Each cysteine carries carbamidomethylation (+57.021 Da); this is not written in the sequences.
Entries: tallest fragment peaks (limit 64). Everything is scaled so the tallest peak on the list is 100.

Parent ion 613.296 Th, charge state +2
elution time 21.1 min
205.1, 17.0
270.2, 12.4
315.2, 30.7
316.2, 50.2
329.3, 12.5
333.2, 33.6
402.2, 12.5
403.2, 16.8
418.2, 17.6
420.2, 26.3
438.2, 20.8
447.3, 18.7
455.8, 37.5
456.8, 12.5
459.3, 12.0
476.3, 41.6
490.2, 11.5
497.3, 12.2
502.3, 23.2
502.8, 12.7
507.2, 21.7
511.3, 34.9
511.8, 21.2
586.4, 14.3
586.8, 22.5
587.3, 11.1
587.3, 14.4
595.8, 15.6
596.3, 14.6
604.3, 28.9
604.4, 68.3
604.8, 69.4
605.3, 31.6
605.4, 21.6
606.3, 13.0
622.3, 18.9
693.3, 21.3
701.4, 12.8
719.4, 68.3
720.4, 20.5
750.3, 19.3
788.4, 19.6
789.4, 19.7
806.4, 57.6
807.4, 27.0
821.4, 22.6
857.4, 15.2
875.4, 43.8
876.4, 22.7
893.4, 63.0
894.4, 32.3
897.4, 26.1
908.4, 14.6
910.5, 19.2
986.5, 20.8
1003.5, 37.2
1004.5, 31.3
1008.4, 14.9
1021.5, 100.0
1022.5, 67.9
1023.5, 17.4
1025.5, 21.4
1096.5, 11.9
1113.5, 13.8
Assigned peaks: y1 +W = 205.1; y2 +Q = 333.2; y3 +S = 420.2; y4 +S = 507.2; y5 +D = 622.3; y6 +Q = 750.3; y7 +F = 897.4; y8 +K = 1025.5; b3 +LSK = 329.3; b4 +F = 476.3; b6 +QD = 719.4; b7 +S = 806.4; b8 +S = 893.4; b9 +Q = 1021.5; b9^2 = 511.3; y2-18 = 315.2; y2-17 = 316.2; y3-18 = 402.2; y3-17 = 403.2; y4-17 = 490.2; y8-17 = 1008.4; b4-17 = 459.3; b5-18 = 586.4; b5-17 = 587.3; b6-18 = 701.4; b7-18 = 788.4; b7-17 = 789.4; b8-18 = 875.4; b9-18 = 1003.5; b6 13C = 720.4; b7 13C = 807.4; b8 13C = 894.4; b9 13C = 1022.5
Call: LSKFQDSSQW 99%
Calculated mass: 1224.5775 Da
Source protein: Retinoschisin (RS1, O15537)
Order taken from the database: L1-S2

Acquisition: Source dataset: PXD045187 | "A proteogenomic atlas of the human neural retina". Species sampled: Homo sapiens. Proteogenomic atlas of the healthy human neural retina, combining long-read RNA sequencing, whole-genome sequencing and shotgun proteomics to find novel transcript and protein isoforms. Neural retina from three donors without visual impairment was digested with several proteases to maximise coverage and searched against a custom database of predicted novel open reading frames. Sample details: material: neural retina; clinical group: healthy (no visual impairment). Digestion enzyme: chymotrypsin. Tandem mass spectra were obtained on timsTOF Pro 2. Expect fragment mass errors of up to 0.5 m/z.